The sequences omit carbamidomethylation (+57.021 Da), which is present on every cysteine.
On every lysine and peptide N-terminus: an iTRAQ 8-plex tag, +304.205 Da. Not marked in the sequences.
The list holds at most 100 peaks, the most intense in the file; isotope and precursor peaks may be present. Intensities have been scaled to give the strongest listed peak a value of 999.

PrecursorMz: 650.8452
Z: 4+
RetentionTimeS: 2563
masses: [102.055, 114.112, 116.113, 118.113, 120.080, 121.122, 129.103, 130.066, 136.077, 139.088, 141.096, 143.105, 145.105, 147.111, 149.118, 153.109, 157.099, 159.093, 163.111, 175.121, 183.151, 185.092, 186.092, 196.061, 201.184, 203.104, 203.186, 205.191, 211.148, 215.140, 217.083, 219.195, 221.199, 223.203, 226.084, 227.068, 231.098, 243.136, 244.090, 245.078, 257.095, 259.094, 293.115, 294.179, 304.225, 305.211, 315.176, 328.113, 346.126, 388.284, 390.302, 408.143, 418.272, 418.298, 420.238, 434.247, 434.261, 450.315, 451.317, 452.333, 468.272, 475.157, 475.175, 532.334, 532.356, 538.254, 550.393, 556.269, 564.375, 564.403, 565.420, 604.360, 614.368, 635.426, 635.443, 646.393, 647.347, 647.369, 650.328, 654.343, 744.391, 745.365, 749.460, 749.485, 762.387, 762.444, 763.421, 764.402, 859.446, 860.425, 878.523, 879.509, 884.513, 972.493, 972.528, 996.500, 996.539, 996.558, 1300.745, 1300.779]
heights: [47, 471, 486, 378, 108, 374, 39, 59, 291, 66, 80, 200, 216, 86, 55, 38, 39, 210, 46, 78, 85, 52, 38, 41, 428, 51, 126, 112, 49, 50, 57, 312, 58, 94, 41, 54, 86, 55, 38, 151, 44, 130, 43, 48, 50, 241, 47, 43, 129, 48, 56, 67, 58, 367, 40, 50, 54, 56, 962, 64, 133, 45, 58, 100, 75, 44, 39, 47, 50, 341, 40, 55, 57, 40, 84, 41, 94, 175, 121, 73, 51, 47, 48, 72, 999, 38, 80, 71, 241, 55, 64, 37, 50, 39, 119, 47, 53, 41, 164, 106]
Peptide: LNDDPITEDEYLENALK, probability 99%
Molecular formula: C100[13C]14H182N26[15N]2O40
Theoretical neutral mass: 2599.3479 Da
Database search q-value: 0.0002
Organism: Felis catus
Residues the ladder does not order: E8-L12
Interpreted peaks:
  102.055 E immonium
  114.112 reporter
  116.113 reporter
  118.113 reporter
  121.122 reporter
  136.077 Y immonium
  305.211 whole tag
  328.113 internal-DDP
  346.126 internal-TED
  390.302 a1
  408.143 internal-DEY
  418.298 b1
  451.317 y1
  532.334 b2
  564.403 y2
  635.443 y3
  647.369 b3
  744.391 b4-18
  745.365 b4-17
  749.485 y4
  762.387 b4
  764.402 y10^2
  859.446 b5
  878.523 y5
  972.528 b6

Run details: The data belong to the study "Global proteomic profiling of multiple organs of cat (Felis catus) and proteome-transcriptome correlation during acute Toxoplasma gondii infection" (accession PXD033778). The sample is from Felis catus. Sample details: time: 7 days post-infection. Proteins were cut into peptides with trypsin. Data acquired on TripleTOF 5600.